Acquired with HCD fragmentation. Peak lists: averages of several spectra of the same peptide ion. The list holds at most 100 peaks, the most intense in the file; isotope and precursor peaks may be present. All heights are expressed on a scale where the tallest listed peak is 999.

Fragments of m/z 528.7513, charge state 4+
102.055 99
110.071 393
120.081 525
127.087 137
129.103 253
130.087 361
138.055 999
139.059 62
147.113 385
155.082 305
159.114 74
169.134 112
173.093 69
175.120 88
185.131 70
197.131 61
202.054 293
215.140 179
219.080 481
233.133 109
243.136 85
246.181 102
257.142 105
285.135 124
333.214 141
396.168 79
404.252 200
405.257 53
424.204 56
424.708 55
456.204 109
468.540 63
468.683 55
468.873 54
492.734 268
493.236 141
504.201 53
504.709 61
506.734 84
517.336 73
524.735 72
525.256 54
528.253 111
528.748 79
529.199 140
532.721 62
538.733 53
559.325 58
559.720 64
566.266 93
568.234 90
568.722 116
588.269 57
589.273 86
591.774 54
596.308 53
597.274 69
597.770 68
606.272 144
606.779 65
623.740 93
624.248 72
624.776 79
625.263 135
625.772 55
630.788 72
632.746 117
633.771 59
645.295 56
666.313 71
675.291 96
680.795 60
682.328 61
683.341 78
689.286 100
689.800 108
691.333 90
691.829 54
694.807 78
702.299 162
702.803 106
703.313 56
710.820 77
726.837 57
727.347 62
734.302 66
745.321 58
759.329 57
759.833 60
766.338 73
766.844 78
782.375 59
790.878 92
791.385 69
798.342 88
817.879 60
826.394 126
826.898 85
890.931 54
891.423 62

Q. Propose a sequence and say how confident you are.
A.
  AM(ox)IEAGAAAVHFEDQLASVK + a potassium ion in place of a proton (+37.956 Da) (site open) (0.99)

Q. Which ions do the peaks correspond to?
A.
147.113 → y1+
246.181 → y2+
333.214 → y3+
404.252 → y4+
517.336 → y5+
606.272 → y10++
691.333 → y12++
726.837 → y13++
790.878 → y15++
826.394 → y16++
890.931 → y17++
219.080 → b2+
589.273 → b6+
734.302 → b14++
798.342 → b15++
129.103 → y1-H2O+
130.087 → y1-NH3+
597.274 → y10-H2O++
682.328 → y12-H2O++
782.375 → y15-NH3++
817.879 → y16-NH3++
155.082 → b2-CH4SO+
596.308 → b7-CH4SO+
528.748 → parent++++
102.055 → imm E
110.071 → imm H
120.081 → imm F
405.257 → y4+ iso1
597.770 → y10-H2O++ iso1
606.779 → y10++ iso1
691.829 → y12++ iso1
727.347 → y13++ iso1
791.385 → y15++ iso1
826.898 → y16++ iso1
891.423 → y17++ iso1

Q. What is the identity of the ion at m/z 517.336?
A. The ion y5+ gives the peak at m/z 517.336; it corresponds to the last 5 residues (LASVK), charge 1+.

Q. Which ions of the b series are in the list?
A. b2, b6, b14 and b15.